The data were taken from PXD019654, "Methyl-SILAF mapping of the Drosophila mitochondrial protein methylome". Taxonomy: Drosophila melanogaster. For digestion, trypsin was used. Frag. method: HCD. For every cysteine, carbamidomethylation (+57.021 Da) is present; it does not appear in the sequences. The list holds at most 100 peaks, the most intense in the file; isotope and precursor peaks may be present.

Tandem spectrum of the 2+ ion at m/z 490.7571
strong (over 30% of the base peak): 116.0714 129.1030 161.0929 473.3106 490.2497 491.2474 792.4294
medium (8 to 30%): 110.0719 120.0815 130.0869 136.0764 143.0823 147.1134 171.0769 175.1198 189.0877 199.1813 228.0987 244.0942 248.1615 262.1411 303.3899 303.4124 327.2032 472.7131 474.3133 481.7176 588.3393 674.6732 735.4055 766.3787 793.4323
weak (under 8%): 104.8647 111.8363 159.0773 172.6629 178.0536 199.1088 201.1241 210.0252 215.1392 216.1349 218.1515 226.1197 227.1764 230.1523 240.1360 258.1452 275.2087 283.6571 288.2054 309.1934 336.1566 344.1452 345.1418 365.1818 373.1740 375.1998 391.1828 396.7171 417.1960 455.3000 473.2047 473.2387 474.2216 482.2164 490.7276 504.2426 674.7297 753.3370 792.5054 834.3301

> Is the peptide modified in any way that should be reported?
Modifications to report: none.

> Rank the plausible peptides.
STGFDPTKK 0.99

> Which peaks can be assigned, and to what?
mz,ion
120.0815,imm(F)
129.1030,y1-H2O
130.0869,y1-NH3
147.1134,y1
161.0929,a2
171.0769,b2-H2O
189.0877,b2
228.0987,b3-H2O
275.2087,y2
309.1934,internal PTK-H2O
327.2032,internal PTK
396.7171,y7++
455.3000,y4-H2O
473.3106,y4
474.3133,y4 isotope
588.3393,y5
735.4055,y6
792.4294,y7
793.4323,y7 isotope

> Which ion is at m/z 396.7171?
Ion: y7++. m/z: 396.7171. Corresponds to the last 7 residues (GFDPTKK), charge 2+.

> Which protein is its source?
FI15224p1 (Peritrophin-15a-RA, G2J5Y0), residues 74 to 82; number of other genes with the same peptide: 1.

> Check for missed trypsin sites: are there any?
1, on the C-terminal side of K8.